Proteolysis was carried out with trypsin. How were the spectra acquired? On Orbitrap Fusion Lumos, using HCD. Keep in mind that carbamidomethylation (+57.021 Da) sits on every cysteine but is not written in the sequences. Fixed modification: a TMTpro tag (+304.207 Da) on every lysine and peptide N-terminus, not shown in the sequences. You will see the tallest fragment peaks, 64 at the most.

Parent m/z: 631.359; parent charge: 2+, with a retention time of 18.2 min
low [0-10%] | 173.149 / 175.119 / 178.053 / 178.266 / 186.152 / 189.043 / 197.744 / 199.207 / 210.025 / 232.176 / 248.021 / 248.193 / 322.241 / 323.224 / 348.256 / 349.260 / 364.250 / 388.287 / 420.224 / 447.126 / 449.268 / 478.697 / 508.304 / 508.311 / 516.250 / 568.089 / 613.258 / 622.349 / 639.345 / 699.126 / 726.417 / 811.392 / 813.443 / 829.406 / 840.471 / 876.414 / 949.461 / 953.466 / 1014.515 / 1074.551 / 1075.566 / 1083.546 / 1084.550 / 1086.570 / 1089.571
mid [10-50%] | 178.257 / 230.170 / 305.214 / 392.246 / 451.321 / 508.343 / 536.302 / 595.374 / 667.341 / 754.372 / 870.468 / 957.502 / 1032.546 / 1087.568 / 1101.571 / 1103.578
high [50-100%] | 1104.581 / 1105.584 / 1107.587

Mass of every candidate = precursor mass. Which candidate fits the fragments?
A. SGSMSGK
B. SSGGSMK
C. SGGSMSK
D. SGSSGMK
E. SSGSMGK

Select A (SGSMSGK). b and y ion matches: 12 for A, 6 for B, 6 for C, 8 for D and 8 for E.

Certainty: secure
Peak labels:
- y1, 451.321
- y2, 508.343
- y3, 595.374
- y4, 726.417
- y5, 813.443
- y6, 870.468
- b1, 392.246
- b2, 449.268
- b3, 536.302
- b4, 667.341
- b5, 754.372
- b6, 811.392
- a1, 364.250
- a3, 508.304
- a4, 639.345
- precursor-18(2+), 622.349
- tag ion, 305.214